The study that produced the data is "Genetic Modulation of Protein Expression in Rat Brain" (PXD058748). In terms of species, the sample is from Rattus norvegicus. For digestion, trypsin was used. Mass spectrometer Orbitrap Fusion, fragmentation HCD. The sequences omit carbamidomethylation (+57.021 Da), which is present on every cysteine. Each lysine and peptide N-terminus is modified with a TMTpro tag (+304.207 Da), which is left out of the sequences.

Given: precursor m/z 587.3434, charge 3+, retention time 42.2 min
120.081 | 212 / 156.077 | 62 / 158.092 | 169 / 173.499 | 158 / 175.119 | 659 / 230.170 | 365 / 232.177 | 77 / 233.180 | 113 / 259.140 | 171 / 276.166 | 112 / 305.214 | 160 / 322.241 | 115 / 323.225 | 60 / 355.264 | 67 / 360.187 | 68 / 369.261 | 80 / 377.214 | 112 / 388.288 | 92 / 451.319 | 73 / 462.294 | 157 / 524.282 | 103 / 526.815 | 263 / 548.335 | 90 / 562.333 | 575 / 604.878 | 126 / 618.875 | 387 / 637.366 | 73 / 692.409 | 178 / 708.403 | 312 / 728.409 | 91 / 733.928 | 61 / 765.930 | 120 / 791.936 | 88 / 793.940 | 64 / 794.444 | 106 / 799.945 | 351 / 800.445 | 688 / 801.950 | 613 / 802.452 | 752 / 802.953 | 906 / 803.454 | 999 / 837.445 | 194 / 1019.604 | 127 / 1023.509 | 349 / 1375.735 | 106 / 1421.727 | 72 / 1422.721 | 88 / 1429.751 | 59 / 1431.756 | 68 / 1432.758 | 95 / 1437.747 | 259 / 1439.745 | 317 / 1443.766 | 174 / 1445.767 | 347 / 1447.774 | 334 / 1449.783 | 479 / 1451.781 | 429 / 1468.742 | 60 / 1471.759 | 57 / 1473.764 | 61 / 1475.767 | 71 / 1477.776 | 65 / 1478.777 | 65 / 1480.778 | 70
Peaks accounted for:
- 175.12: y1
- 276.17: y2
- 377.21: y3
- 524.28: y4
- 637.37: y5
- 708.40: y6
- 837.45: y7
- 1023.51: y9
- 369.26: b1^2
- 462.29: b3^2
- 526.82: b4^2
- 562.33: b5^2
- 618.88: b6^2
- 692.41: b7^2
- 158.09: y1-17
- 259.14: y2-17
- 360.19: y3-17
- 733.93: b8-18^2
- 120.08: immonium F
- 305.21: whole tag
Top hit: KGEEALFTTR
Probability: 99%
Competing matches: none
Molecular formula: C66[13C]14H132N16[15N]4O23 | Monoisotopic mass: 1759.0125 Da | Explained intensity: 31% | Backbone bonds with an ion: 8 of 9 | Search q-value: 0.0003 | Protein match: Translocation protein SEC62 (Sec62, Q7TP42) | Neutral mass: 1759.008 Da